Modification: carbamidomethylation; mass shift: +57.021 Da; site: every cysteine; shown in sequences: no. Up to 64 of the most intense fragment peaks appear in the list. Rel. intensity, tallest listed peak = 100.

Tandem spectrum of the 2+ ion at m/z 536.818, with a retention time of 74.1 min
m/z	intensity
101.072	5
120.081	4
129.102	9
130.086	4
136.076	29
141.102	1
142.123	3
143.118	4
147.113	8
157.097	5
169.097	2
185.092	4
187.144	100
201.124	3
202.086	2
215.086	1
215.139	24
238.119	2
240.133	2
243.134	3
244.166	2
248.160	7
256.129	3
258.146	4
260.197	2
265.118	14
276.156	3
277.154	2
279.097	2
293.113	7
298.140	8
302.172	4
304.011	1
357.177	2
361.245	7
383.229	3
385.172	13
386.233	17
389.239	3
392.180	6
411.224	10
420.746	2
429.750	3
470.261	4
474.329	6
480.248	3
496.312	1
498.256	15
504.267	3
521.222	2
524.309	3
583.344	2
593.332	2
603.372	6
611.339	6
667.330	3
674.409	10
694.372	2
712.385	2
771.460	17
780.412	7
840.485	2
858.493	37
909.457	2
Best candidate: TISPAEIITK (99%)
Chemical formula: C48H85N11O16; Cleavages seen: 8 of 9; Neutral mass: 1071.621 Da
Labelled peaks:
101.072	5	?
120.081	4	?
129.102	9	y1-H2O+
130.086	4	y1-NH3+
136.076	29	?
141.102	1	int PA-CO
142.123	3	?
143.118	4	?
147.113	8	y1+
157.097	5	int SP-CO
169.097	2	int PA
185.092	4	int SP
187.144	100	a2+
201.124	3	int IS
202.086	2	?
215.086	1	?
215.139	24	b2+
238.119	2	int SPA-H2O
240.133	2	?
243.134	3	int EI
244.166	2	?
248.160	7	y2+
256.129	3	int SPA
258.146	4	?
260.197	2	?
265.118	14	?
276.156	3	?
277.154	2	?
279.097	2	?
293.113	7	?
298.140	8	int PAE
302.172	4	b3+
304.011	1	?
357.177	2	?
361.245	7	y3+
383.229	3	?
385.172	13	int SPAE
386.233	17	y7++
389.239	3	?
392.180	6	?
411.224	10	int PAEI
420.746	2	y8-H2O++
429.750	3	y8++
470.261	4	b5+
474.329	6	y4+
480.248	3	?
496.312	1	?
498.256	15	?
504.267	3	?
521.222	2	?
524.309	3	int PAEII
583.344	2	?
593.332	2	?
603.372	6	y5+
611.339	6	?
667.330	3	?
674.409	10	y6+
694.372	2	b7-H2O+
712.385	2	b7+
771.460	17	y7+
780.412	7	?
840.485	2	y8-H2O+
858.493	37	y8+
909.457	2	?

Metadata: The specimen is from Helicobacter cinaedi CCUG 18818 = ATCC BAA-847. Recorded for this sample: strain: ATCC BAA-847. Digestion enzyme: trypsin. Instrument of acquisition: Q Exactive HF.